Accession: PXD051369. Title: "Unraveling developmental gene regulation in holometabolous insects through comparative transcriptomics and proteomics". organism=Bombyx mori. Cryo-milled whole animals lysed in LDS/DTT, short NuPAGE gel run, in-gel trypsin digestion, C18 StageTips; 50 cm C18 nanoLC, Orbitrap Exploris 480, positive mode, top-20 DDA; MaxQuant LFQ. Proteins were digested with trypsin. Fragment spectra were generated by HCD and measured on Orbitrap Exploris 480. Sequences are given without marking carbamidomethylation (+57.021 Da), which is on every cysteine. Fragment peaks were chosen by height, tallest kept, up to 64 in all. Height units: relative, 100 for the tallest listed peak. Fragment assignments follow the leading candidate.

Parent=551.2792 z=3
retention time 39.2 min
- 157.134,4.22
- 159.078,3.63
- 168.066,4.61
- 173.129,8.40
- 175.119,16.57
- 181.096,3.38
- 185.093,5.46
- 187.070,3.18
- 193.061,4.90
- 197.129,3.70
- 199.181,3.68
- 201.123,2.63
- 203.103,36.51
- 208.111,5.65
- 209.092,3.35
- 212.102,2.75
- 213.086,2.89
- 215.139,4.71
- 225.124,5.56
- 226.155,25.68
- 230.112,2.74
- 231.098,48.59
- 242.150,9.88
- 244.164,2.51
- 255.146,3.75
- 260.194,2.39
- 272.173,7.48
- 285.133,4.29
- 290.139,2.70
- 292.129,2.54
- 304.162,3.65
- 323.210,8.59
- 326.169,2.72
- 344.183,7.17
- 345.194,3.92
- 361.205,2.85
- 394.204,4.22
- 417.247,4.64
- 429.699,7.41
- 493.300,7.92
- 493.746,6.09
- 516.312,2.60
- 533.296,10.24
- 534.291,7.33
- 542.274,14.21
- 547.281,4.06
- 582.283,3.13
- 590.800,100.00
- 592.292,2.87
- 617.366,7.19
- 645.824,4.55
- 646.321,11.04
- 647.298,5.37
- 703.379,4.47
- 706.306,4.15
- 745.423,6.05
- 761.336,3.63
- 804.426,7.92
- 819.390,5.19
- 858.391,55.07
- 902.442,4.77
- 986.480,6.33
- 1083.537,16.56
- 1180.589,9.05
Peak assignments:
590.80 y10^2
858.39 y7
231.10 b2
203.10 a2
226.16 internal-PK
175.12 y1
1083.54 y9
542.27 y9^2
646.32 y11-17^2
242.15 internal-LQ
1180.59 y10
323.21 internal-PPK
272.17 y2
429.70 y7^2
344.18 b3
986.48 y8
493.75 y8^2
647.30 y5
645.82 y11-18^2
255.15 y2-17
761.34 y6
582.28 y10-17^2
213.09 b2-18
212.10 internal-PN
326.17 b3-18
Sequence: TELQPPKPNSQCPR
Confidence in the match: very high
Modifications: only the fixed ones
Molecular formula: C69H114N22O23S
Share of listed intensity explained: 70%
Bond coverage: 10 of 13
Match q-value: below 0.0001
Neutral mass: 1650.816 Da
Residues whose order the peaks leave open: T1-E2, S10-C12